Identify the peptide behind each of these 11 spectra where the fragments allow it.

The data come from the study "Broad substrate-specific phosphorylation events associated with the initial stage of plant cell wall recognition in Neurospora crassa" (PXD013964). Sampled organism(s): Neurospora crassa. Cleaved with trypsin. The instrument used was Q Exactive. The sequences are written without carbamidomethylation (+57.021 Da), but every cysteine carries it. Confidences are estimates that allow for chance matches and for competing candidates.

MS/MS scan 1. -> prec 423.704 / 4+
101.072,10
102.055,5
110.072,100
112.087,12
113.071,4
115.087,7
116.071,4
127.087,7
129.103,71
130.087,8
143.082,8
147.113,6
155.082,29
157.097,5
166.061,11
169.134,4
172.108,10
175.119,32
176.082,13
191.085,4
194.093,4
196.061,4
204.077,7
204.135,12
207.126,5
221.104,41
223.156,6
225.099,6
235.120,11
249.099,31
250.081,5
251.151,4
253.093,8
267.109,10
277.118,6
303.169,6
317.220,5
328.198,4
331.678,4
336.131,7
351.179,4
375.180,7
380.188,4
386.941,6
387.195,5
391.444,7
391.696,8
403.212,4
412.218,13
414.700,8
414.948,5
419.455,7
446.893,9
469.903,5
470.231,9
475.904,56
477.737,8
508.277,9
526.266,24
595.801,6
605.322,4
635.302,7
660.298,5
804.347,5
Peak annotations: 102.055: a1, 110.072: Imm-H, 112.087: Imm-R-NH3, 127.087: int. GP-CO, 155.082: int. GP, 175.119: y1, 225.099: int. HS, 249.099: b2-H2O, 267.109: b2, 303.169: y5-NH3^2, 331.678: y6-NH3^2, 336.131: b3-H2O, 351.179: y10^3, 375.180: int. SMR, 391.444: y14^4, 391.696: y14^4+i, 403.212: y11^3, 412.218: y8^2, 446.893: y12^3, 475.904: y13^3, 477.737: y9^2, 508.277: y4-NH3, 526.266: y10^2, 595.801: y11-NH3^2, 605.322: y5-NH3
Candidate: EHSMRPMGSGPGHRR
Posterior probability: 95%
Lower-ranked matches: none in contention
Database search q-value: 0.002
Measured neutral mass: 1690.787 Da

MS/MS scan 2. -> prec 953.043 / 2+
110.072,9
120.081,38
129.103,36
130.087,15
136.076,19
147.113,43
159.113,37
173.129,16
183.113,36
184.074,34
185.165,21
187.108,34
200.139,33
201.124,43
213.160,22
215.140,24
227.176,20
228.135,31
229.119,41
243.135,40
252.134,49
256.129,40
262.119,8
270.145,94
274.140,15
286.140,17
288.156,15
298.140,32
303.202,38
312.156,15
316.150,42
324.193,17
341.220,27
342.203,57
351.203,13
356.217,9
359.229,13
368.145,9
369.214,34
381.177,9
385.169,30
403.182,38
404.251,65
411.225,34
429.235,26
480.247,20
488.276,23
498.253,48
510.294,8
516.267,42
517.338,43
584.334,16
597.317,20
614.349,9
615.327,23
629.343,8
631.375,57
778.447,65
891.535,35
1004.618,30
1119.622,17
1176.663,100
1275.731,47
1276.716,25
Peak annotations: nothing assigned
Candidate: not identified
Measured neutral mass: 1904.071 Da

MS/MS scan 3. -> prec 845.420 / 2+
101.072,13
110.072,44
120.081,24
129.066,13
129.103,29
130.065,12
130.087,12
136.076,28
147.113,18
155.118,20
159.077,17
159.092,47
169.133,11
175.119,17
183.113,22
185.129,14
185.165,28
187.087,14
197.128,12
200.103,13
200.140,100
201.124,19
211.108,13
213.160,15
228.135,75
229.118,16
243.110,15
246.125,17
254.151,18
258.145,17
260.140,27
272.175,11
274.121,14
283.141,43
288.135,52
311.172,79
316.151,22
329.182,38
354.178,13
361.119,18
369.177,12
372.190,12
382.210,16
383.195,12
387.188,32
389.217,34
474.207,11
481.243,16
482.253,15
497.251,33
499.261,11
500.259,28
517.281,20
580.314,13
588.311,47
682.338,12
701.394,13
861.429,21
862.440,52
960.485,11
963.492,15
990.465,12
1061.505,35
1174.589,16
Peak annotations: nothing assigned
Candidate: unknown
Measured neutral mass: 1688.825 Da

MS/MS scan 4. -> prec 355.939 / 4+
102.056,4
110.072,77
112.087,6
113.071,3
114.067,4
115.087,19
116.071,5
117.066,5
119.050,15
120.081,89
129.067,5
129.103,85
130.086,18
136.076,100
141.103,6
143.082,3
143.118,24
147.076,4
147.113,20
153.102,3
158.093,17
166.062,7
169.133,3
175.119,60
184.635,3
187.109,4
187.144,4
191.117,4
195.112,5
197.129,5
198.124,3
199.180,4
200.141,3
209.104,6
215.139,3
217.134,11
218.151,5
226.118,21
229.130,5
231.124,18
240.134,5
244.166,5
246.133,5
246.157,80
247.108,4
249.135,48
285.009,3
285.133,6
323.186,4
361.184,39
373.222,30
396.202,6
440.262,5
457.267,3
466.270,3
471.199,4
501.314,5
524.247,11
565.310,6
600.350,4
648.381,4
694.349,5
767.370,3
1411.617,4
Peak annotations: 110.072: Imm-H, 112.087: Imm-R-NH3, 120.081: Imm-F, 136.076: Imm-Y, 158.093: y1-NH3, 175.119: y1, 229.130: y2-NH3, 246.157: y2, 249.135: b2-NH3, 285.133: int. HF, 361.184: y3, 396.202: b3-NH3, 471.199: int. HFAD, 524.247: y4, 694.349: y6
Candidate: KHFADKGLYDAR
Posterior probability: 90%
Lower-ranked matches: none in contention
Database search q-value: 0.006
Measured neutral mass: 1419.727 Da

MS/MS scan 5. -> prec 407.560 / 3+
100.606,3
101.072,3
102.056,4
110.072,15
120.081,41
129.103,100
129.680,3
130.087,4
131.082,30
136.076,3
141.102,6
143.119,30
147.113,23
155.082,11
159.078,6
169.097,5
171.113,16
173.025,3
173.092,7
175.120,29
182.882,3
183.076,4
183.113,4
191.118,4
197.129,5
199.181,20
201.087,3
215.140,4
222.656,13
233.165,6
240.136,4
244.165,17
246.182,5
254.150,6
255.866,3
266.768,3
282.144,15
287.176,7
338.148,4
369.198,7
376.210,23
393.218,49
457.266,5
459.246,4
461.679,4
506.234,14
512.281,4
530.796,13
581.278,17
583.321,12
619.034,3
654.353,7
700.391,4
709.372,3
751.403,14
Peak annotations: 102.056: a1, 110.072: Imm-H, 129.103: y1-H2O, 130.087: y1-NH3, 147.113: y1, 173.092: a2, 183.076: b2-H2O, 201.087: b2, 240.136: int. PAA, 246.182: y2, 282.144: b3-H2O, 338.148: int. AHE, 376.210: y7^2, 506.234: int. PAAHE, 512.281: y4, 583.321: y5, 654.353: y6, 751.403: y7
Candidate: EAVAVPAAHEVK
Posterior probability: 98%
Lower-ranked matches: none in contention
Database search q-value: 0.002
Measured neutral mass: 1219.658 Da

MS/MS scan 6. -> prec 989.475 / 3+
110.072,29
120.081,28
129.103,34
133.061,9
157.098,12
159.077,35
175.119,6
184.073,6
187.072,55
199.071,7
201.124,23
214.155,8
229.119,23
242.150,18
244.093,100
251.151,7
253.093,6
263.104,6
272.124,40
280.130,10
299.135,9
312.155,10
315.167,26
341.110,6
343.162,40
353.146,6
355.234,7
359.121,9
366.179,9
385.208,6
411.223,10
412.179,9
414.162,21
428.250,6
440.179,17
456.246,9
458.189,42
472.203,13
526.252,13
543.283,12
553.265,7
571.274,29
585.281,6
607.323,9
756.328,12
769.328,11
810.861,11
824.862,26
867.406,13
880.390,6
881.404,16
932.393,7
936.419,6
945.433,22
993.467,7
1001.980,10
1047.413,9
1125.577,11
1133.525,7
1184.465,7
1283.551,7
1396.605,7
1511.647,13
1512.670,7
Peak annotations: nothing assigned
Candidate: unknown
Measured neutral mass: 2965.403 Da

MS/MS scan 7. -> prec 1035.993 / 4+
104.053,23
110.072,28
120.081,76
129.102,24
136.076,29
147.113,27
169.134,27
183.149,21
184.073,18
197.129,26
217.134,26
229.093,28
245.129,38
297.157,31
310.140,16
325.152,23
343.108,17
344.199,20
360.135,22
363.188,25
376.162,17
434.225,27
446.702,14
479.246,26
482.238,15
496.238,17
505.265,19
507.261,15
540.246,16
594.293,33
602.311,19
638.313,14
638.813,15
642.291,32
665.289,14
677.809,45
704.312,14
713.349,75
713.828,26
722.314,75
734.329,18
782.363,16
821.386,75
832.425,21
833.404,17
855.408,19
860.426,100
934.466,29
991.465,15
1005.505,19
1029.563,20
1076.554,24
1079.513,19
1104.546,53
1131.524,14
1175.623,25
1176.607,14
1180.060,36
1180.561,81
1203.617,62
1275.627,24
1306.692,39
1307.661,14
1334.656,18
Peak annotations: nothing assigned
Candidate: no reliable match
Measured neutral mass: 4139.943 Da

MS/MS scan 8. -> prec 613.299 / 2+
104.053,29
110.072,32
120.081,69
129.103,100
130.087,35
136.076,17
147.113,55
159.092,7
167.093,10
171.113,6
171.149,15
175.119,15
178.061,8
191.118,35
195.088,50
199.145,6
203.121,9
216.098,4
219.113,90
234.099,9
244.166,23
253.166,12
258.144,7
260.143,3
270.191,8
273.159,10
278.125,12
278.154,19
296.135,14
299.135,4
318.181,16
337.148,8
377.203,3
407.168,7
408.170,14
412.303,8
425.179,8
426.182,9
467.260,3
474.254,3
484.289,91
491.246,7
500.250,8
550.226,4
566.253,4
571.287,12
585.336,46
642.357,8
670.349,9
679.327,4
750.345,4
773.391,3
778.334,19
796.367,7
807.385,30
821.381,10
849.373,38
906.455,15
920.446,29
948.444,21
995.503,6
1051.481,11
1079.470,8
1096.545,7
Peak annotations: 104.053: Imm-M, 129.103: y1-H2O, 130.087: y1-NH3, 136.076: Imm-Y, 147.113: y1, 260.143: y2-H2O, 278.154: y2, 474.254: y8^2, 500.250: int. DRVE, 550.226: b4, 750.345: a6, 778.334: b6, 821.381: a7, 849.373: b7, 920.446: a8, 948.444: b8
Candidate: YDDRVEAVMK
Posterior probability: 90%
Lower-ranked matches: none in contention
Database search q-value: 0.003
Measured neutral mass: 1224.583 Da

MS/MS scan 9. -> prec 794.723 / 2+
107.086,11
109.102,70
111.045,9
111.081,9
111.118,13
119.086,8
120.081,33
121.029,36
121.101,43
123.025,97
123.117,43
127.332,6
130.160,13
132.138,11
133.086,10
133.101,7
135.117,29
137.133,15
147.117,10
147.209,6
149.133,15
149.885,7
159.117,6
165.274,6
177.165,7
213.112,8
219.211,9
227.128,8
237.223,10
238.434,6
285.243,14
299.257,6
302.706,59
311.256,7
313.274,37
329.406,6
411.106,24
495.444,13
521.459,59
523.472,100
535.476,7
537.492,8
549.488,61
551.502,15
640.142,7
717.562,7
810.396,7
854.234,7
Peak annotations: nothing assigned
Candidate: none found
Measured neutral mass: 1587.431 Da

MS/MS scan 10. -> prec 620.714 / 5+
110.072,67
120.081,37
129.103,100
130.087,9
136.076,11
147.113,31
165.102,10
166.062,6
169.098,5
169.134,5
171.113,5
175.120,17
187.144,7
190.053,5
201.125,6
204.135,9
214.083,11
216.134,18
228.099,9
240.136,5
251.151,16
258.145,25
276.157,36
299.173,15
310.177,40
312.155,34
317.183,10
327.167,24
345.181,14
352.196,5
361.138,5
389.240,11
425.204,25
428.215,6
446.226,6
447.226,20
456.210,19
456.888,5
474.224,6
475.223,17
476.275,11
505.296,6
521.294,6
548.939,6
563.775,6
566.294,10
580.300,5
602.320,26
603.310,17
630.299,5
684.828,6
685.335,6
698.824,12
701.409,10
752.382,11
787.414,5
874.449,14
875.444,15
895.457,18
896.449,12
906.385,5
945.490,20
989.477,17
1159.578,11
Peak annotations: nothing assigned
Candidate: no peptide assigned
Measured neutral mass: 3098.534 Da

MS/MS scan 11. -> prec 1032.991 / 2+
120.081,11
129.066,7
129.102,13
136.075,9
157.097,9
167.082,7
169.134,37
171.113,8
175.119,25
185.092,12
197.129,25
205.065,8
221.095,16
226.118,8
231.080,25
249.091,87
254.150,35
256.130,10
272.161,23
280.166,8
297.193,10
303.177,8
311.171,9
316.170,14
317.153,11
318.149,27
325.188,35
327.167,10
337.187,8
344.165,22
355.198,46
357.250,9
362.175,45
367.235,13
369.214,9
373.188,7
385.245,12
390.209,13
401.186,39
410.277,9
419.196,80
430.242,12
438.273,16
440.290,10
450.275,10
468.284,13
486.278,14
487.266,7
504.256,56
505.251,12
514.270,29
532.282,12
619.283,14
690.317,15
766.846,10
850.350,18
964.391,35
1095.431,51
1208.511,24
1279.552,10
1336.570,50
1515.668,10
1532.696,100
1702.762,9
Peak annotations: nothing assigned
Candidate: no peptide assigned
Measured neutral mass: 2063.967 Da